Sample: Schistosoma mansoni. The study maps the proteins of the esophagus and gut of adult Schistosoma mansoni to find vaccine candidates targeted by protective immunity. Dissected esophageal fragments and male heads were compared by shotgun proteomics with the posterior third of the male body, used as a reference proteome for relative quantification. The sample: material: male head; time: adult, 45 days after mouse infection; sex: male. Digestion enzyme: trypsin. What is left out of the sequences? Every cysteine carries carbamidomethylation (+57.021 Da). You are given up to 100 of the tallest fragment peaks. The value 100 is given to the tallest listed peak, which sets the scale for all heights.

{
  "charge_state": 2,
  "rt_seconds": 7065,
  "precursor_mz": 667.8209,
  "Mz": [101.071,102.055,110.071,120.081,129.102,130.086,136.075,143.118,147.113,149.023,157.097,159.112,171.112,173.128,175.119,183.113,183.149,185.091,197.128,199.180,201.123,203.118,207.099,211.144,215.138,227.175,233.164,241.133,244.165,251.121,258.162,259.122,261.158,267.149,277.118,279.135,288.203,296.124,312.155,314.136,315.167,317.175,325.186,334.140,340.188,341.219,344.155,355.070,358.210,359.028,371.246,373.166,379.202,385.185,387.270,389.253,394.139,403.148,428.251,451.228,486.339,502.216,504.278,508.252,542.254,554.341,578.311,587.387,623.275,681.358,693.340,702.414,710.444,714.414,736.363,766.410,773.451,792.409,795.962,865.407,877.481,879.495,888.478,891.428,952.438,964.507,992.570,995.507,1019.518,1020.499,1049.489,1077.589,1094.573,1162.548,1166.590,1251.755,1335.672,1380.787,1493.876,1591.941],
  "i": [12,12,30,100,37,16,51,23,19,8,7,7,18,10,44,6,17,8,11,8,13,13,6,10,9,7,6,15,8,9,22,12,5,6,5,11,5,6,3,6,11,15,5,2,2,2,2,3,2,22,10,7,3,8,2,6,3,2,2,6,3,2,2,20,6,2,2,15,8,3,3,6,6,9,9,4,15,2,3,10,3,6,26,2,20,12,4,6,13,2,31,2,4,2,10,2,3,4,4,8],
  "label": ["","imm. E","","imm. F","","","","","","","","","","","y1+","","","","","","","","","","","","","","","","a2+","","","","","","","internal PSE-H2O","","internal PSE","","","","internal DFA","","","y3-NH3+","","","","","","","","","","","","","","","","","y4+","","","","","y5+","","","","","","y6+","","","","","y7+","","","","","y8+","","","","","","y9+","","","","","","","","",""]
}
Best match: WVPSEIDFADR, probability 0.99
Chemical formula: C61H87N15O19
Precursor mass error: -2.3 ppm
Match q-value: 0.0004
Measured neutral mass: 1333.627 Da